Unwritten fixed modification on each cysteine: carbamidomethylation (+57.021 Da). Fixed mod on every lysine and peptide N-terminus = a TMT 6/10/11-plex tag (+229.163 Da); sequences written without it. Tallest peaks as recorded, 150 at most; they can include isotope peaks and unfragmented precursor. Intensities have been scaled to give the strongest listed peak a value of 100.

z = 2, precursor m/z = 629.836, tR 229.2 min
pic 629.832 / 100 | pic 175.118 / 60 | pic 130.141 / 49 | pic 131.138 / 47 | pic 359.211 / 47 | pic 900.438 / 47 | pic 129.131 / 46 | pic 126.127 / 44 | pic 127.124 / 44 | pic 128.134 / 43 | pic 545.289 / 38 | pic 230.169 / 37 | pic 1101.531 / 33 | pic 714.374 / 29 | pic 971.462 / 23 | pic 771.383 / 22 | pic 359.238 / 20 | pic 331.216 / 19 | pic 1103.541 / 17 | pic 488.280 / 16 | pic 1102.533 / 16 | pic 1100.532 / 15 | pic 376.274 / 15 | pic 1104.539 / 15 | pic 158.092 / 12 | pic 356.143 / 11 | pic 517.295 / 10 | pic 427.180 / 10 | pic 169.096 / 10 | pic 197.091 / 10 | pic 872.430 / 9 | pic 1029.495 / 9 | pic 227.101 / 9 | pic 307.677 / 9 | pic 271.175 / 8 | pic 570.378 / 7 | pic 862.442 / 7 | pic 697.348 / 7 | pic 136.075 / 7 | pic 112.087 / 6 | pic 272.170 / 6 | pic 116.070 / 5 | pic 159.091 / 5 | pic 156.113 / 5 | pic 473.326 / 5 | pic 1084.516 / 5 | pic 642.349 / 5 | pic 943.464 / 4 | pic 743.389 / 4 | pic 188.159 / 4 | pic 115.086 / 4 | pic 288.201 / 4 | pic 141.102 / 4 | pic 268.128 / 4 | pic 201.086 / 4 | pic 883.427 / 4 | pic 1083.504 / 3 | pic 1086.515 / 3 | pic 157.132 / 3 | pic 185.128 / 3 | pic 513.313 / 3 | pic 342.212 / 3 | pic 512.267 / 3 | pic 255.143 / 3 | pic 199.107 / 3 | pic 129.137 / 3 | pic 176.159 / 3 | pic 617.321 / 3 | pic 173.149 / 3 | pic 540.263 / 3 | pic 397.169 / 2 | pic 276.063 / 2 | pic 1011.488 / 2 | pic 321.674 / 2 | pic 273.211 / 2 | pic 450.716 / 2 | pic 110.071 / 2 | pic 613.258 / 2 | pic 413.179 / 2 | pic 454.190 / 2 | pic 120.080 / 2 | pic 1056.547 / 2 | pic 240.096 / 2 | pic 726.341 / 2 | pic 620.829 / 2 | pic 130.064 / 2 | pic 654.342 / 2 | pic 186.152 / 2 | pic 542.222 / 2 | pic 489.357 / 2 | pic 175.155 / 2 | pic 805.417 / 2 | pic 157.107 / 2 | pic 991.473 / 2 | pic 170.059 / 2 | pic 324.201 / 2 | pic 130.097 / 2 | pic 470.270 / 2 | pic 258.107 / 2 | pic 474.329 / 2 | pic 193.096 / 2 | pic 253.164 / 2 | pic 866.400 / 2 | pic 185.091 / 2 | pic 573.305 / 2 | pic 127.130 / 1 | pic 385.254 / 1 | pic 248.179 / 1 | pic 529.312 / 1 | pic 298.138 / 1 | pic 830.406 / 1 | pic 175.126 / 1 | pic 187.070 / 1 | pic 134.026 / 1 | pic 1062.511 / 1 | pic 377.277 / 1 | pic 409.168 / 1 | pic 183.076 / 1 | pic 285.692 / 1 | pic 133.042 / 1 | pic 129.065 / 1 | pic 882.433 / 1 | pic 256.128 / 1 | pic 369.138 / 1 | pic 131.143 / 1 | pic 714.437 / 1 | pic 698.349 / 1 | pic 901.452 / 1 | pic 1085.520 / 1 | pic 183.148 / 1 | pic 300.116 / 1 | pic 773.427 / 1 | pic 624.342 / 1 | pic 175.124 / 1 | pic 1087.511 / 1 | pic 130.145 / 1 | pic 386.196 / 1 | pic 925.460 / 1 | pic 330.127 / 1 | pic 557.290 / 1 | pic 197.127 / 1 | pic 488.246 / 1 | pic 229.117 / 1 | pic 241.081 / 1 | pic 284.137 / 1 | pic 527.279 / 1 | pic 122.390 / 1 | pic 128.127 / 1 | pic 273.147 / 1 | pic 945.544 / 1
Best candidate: EWPEEALR (99%)
Explained intensity: 68%; Bonds covered: 7 of 7; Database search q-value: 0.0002; Taxon: Chlamydomonas reinhardtii; Neutral mass: 1257.657 Da; Order taken from the database: none
Peak assignments:
ion	m/z
y1	175.118
y2	288.201
y3	359.238
y4	488.280
y5	617.321
y6	714.374
b1	359.211
b2	545.289
b4	771.383
b6	971.462
y1-H2O	157.107
y1-NH3	158.092
y2-NH3	271.175
y3-NH3	342.212
y4-H2O	470.270
y6-NH3	697.348
y7-NH3	883.427
b2-H2O	527.279
a1	331.216
a2	517.295
a4	743.389
a6	943.464
parent-H2O²⁺	620.829
parent²⁺	629.832
internal AL-CO	157.132
internal EA-H2O	183.076
internal AL	185.128
internal PE-CO	199.107
internal EA	201.086
internal PE	227.101
internal WP	284.137
internal EEA	330.127
internal PEE	356.143
internal WPE	413.179
internal PEEA	427.180
internal PEEAL	540.263
internal WPEE	542.222
immonium R-NH3	112.087
immonium W	159.091
cleaved tag	230.169
tag reporter	126.127
tag reporter	127.124
tag reporter	127.130
tag reporter	128.127
tag reporter	128.134
tag reporter	129.131
tag reporter	129.137
tag reporter	130.141
tag reporter	130.145
tag reporter	131.138
tag reporter	131.143
y6-NH3+i	698.349

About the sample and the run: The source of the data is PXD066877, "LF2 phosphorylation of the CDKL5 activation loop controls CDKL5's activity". Source species: Chlamydomonas reinhardtii. Recorded for this sample: method: TMT 6-plex, Q Exactive Plus. Digestion: trypsin. Fragmented using HCD.